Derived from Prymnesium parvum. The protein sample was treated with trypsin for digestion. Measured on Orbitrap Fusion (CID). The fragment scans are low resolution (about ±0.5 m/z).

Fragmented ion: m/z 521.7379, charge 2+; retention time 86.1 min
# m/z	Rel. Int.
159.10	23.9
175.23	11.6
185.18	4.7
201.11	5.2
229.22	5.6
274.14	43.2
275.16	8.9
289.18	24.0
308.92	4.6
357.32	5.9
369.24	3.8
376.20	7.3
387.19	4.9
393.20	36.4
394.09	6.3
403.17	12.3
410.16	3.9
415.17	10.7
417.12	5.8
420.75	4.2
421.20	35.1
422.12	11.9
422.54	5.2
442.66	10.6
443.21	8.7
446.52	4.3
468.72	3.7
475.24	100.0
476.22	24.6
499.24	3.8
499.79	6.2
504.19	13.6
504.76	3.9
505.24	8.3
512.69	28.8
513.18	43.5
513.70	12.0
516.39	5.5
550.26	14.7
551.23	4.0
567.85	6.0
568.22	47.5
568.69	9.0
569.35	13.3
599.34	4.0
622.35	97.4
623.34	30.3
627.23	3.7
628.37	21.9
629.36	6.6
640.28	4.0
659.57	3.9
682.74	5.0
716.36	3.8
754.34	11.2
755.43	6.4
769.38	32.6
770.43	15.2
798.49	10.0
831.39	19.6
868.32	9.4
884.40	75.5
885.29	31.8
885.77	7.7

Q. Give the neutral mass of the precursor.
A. First m/z − 1.00728, then × 2: 1041.461 Da.

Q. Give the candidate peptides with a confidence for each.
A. SADFFWNR
Estimated confidence: 99%
Competing matches: none

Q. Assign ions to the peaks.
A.
m/z 475.24: y3
m/z 622.35: y4
m/z 884.40: y6
m/z 568.22: b5
m/z 513.18: precursor-H2O^2+
m/z 274.14: b3
m/z 421.20: b4
m/z 769.38: y5
m/z 885.29: y6 isotope
m/z 623.34: y4 isotope
m/z 476.22: y3 isotope
m/z 289.18: y2
m/z 770.43: y5 isotope
m/z 550.26: b5-H2O
m/z 403.17: b4-H2O
m/z 422.12: b4 isotope
m/z 175.23: y1
m/z 754.34: b6
m/z 442.66: y6^2+
m/z 868.32: b7
m/z 755.43: b6 isotope
m/z 551.23: b5-H2O isotope